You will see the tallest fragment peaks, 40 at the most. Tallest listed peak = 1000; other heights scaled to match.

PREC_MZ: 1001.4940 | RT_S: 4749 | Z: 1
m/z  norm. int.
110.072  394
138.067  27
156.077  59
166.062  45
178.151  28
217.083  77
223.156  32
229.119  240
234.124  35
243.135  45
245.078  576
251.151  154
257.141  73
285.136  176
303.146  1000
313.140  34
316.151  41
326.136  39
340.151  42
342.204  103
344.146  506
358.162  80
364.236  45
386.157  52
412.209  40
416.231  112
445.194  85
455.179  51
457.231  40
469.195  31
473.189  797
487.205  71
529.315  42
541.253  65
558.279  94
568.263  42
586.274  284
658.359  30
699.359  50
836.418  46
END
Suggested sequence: DEVELIHF
Certainty: 99%
Error: +0.2 ppm
Matched intensity: 89%
Bonds covered: 6 of 7
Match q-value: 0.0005
Organism: Homo sapiens
Neutral mass: 1000.487 Da
Order taken from the database: D1-E2
Labelled peaks:
- imm. H, 110.072
- a_2, 217.083
- IH-28 internal, 223.156
- EV internal, 229.119
- EL internal, 243.135
- b_2, 245.078
- IH internal, 251.151
- y_2-18, 285.136
- y_2, 303.146
- a_3, 316.151
- EVE-18 internal, 340.151
- VEL internal, 342.204
- b_3, 344.146
- EVE internal, 358.162
- LIH internal, 364.236
- y_3, 416.231
- a_4, 445.194
- b_4-18, 455.179
- b_4, 473.189
- y_4, 529.315
- a_5, 558.279
- b_5-18, 568.263
- b_5, 586.274
- y_5, 658.359
- b_6, 699.359
- b_7, 836.418

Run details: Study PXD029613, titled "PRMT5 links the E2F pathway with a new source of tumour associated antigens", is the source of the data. The sample analysed here came from Homo sapiens. The sample: strain: HCT116; material: colon cancer cells. The analysis was done without digesting the sample with a protease. MS instrument: Orbitrap Fusion Lumos.